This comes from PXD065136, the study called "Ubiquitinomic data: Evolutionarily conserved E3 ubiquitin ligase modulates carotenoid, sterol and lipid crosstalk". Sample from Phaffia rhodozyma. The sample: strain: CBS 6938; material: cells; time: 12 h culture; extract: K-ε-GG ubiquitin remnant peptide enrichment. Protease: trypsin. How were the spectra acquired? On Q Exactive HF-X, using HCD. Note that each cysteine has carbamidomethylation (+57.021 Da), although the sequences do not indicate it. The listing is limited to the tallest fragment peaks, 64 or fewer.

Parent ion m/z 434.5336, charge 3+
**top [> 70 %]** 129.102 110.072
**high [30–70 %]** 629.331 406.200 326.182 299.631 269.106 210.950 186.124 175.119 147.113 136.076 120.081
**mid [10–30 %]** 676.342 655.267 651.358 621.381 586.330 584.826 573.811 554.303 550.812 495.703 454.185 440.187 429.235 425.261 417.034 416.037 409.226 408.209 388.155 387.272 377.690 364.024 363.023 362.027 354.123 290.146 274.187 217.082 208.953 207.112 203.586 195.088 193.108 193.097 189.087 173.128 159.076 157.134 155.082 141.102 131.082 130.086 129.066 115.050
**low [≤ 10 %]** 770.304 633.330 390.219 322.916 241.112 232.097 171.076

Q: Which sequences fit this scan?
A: HMHGYSGHTFK
Posterior probability: 99%

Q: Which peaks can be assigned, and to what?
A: Imm-H at 110.072, y1-H2O at 129.102, Imm-Y at 136.076, Imm-F at 120.081, y1 at 147.113, b2 at 269.106, y1-NH3 at 130.086, b3^2+ at 203.586, b3-H2O at 388.155, y6 at 676.342, b9-H2O^2+ at 495.703, b8^2+ at 454.185, b7 at 770.304, a2 at 241.112, b4^2+ at 232.097